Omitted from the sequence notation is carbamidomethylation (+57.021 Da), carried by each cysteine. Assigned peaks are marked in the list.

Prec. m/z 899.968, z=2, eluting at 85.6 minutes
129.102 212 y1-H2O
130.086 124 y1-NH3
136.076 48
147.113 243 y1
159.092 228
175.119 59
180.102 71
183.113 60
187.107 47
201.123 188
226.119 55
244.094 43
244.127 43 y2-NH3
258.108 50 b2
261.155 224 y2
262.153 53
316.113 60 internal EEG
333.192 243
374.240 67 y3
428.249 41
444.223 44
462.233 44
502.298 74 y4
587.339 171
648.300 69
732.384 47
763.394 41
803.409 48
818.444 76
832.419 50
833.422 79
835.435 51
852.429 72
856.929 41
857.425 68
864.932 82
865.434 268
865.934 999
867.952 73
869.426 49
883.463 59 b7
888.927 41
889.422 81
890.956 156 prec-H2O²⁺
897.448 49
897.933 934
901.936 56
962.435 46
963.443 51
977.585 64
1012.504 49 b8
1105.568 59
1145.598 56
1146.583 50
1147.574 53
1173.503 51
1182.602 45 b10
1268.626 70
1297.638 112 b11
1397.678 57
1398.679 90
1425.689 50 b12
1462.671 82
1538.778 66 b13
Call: EQLNRIEEGLDQINK (near certain, 99%)
Explained intensity: 23%; Bond coverage: 8 of 14; Source protein: Synaptosomal-associated protein 23 (SNAP23, O00161); Location: 50-64; Taxon: Homo sapiens

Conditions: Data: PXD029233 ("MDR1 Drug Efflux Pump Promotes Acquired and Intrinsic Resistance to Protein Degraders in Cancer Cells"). Species sampled: Homo sapiens. Conditions of this sample: strain: SUM159; material: cancer cells; resistance: MZ1-resistant; extract: total proteome. The protein sample was treated with trypsin for digestion. Peptides were fragmented with HCD.